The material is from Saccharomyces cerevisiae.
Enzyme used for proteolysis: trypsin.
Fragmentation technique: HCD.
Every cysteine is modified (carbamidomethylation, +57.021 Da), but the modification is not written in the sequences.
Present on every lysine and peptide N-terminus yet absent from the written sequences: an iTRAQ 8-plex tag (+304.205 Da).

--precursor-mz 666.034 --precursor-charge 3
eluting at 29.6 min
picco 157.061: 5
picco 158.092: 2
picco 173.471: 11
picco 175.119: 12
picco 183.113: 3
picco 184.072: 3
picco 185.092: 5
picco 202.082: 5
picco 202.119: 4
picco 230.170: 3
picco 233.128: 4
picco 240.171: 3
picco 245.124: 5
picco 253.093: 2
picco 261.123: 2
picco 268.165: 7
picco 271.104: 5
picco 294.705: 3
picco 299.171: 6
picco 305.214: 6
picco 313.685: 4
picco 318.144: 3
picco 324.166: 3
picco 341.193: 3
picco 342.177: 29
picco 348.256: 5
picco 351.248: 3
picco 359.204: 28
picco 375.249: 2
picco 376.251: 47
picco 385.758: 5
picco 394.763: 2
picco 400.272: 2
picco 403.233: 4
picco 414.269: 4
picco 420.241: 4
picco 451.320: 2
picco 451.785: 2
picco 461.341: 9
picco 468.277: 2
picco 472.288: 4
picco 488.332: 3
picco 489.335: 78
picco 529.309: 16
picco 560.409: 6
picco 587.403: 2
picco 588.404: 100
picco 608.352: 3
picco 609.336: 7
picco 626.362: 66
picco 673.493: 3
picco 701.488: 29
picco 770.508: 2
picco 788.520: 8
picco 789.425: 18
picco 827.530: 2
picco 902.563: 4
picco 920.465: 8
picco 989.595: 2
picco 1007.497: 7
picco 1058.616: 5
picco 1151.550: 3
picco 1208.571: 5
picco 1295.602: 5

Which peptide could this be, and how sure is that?
AIVLSGGSSMYPGLPSR - firm

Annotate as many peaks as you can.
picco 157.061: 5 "unassigned"
picco 158.092: 2 "y1-NH3"
picco 173.471: 11 "unassigned"
picco 175.119: 12 "y1"
picco 183.113: 3 "unassigned"
picco 184.072: 3 "SGG-H2O internal"
picco 185.092: 5 "PS internal"
picco 202.082: 5 "SGG internal"
picco 202.119: 4 "unassigned"
picco 230.170: 3 "unassigned"
picco 233.128: 4 "YP-CO internal"
picco 240.171: 3 "unassigned"
picco 245.124: 5 "y2-NH3"
picco 253.093: 2 "unassigned"
picco 261.123: 2 "YP internal"
picco 268.165: 7 "PGL internal"
picco 271.104: 5 "unassigned"
picco 294.705: 3 "unassigned"
picco 299.171: 6 "unassigned"
picco 305.214: 6 "cleaved tag"
picco 313.685: 4 "y6^2+"
picco 318.144: 3 "YPG internal"
picco 324.166: 3 "unassigned"
picco 341.193: 3 "y3-H2O"
picco 342.177: 29 "y3-NH3"
picco 348.256: 5 "a1"
picco 351.248: 3 "unassigned"
picco 359.204: 28 "y3"
picco 375.249: 2 "unassigned"
picco 376.251: 47 "b1"
picco 385.758: 5 "unassigned"
picco 394.763: 2 "unassigned"
picco 400.272: 2 "unassigned"
picco 403.233: 4 "unassigned"
picco 414.269: 4 "unassigned"
picco 420.241: 4 "unassigned"
picco 451.320: 2 "unassigned"
picco 451.785: 2 "unassigned"
picco 461.341: 9 "a2"
picco 468.277: 2 "unassigned"
picco 472.288: 4 "y4"
picco 488.332: 3 "unassigned"
picco 489.335: 78 "b2"
picco 529.309: 16 "y5"
picco 560.409: 6 "a3"
picco 587.403: 2 "unassigned"
picco 588.404: 100 "b3"
picco 608.352: 3 "y6-H2O"
picco 609.336: 7 "y6-NH3"
picco 626.362: 66 "y6"
picco 673.493: 3 "a4"
picco 701.488: 29 "b4"
picco 770.508: 2 "b5-H2O"
picco 788.520: 8 "b5"
picco 789.425: 18 "y7"
picco 827.530: 2 "b6-H2O"
picco 902.563: 4 "b7"
picco 920.465: 8 "y8"
picco 989.595: 2 "b8"
picco 1007.497: 7 "y9"
picco 1058.616: 5 "b9-H2O"
picco 1151.550: 3 "y11"
picco 1208.571: 5 "y12"
picco 1295.602: 5 "y13"